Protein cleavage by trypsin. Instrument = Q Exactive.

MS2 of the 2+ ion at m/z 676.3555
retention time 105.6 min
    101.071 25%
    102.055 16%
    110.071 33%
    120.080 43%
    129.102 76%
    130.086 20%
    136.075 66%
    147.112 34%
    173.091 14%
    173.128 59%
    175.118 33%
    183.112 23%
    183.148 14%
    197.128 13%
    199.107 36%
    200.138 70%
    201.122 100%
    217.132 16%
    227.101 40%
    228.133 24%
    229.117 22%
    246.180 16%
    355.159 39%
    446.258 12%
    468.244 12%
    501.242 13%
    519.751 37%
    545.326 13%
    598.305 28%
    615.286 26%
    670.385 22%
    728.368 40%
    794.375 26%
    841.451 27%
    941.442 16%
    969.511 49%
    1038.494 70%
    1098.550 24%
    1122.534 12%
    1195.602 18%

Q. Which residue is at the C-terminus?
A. Arginine [R].

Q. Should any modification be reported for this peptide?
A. No reportable modification.

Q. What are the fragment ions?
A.
a2: 129.102
immonium Y: 136.075
y7: 969.511
y5: 728.368
internal-PEQ: 355.159
y1: 175.118
y9(2+): 598.305
y6: 841.451
y4: 615.286
immonium Q: 101.071
y8: 1098.550
y9: 1195.602
immonium E: 102.055
y3: 501.242
internal-PEQI: 468.244

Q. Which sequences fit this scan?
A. {"GVPEQILNYYR": "confident"}

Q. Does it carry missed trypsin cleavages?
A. Missed cleavages: none.